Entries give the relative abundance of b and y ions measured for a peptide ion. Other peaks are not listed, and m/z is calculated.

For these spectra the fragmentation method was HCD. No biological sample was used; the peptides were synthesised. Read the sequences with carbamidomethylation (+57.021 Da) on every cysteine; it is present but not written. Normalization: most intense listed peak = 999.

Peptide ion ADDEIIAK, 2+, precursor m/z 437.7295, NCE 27
BEGIN PEAKS
147.113, 147 [y1]
187.071, 480 [b2]
218.150, 326 [y2]
302.098, 106 [b3]
331.234, 274 [y3]
344.697, 11 [y6++]
402.211, 12 [y7++]
431.141, 81 [b4]
444.318, 229 [y4]
544.225, 58 [b5]
573.361, 213 [y5]
657.309, 30 [b6]
688.388, 999 [y6]
803.415, 600 [y7]
END PEAKS

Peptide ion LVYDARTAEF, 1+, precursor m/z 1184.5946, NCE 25
BEGIN PEAKS
491.250, 9 [b4]
623.315, 20 [y5]
694.352, 999 [y6]
718.388, 60 [b6]
809.379, 22 [y7]
819.436, 20 [b7]
890.473, 12 [b8]
972.442, 11 [y8]
1019.516, 191 [b9]
END PEAKS

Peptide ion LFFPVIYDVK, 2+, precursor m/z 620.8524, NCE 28
BEGIN PEAKS
147.113, 24 [y1]
246.181, 85 [y2]
261.160, 743 [b2]
361.208, 29 [y3]
368.716, 3 [y6++]
408.228, 91 [b3]
417.242, 331 [y7++]
490.776, 507 [y8++]
505.281, 7 [b4]
524.271, 81 [y4]
604.349, 7 [b5]
637.356, 90 [y5]
717.433, 4 [b6]
736.424, 101 [y6]
833.477, 999 [y7]
980.545, 479 [y8]
1127.614, 55 [y9]
END PEAKS

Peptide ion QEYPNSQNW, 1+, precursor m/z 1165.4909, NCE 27
BEGIN PEAKS
258.108, 59 [b2]
319.140, 50 [y2]
421.172, 72 [b3]
745.326, 999 [y6]
847.358, 45 [b7]
908.390, 404 [y7]
961.401, 67 [b8]
END PEAKS

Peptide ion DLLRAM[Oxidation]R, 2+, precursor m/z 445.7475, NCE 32
BEGIN PEAKS
175.119, 686 [y1]
229.118, 790 [b2]
322.154, 25 [y2]
331.692, 68 [y5++]
342.202, 73 [b3]
388.234, 999 [y6++]
393.191, 126 [y3]
498.303, 209 [b4]
569.341, 157 [b5]
716.376, 94 [b6]
END PEAKS

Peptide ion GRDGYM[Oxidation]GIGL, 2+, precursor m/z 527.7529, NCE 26
BEGIN PEAKS
132.102, 200 [y1]
189.123, 847 [y2]
214.130, 21 [b2]
302.207, 49 [y3]
329.157, 8 [b3]
348.642, 53 [b6++]
359.229, 33 [y4]
377.153, 290 [b7++]
386.178, 11 [b4]
433.695, 146 [b8++]
506.264, 24 [y5]
549.242, 86 [b5]
696.277, 326 [b6]
753.298, 773 [b7]
866.383, 999 [b8]
923.404, 291 [b9]
END PEAKS

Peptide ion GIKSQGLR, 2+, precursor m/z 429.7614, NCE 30
BEGIN PEAKS
171.113, 38 [b2]
175.119, 999 [y1]
286.164, 20 [b6++]
288.203, 95 [y2]
344.709, 181 [y6++]
386.240, 63 [b4]
560.315, 330 [y5]
571.320, 471 [b6]
684.404, 666 [b7]
688.410, 177 [y6]
END PEAKS

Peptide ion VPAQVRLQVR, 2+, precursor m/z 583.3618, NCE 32
BEGIN PEAKS
175.119, 999 [y1]
197.128, 205 [b2]
268.166, 48 [b3]
396.224, 134 [b4]
402.246, 57 [y3]
446.772, 72 [b8++]
449.783, 52 [y7++]
485.301, 89 [y8++]
515.330, 151 [y4]
533.828, 634 [y9++]
651.394, 59 [b6]
892.536, 144 [b8]
991.605, 274 [b9]
END PEAKS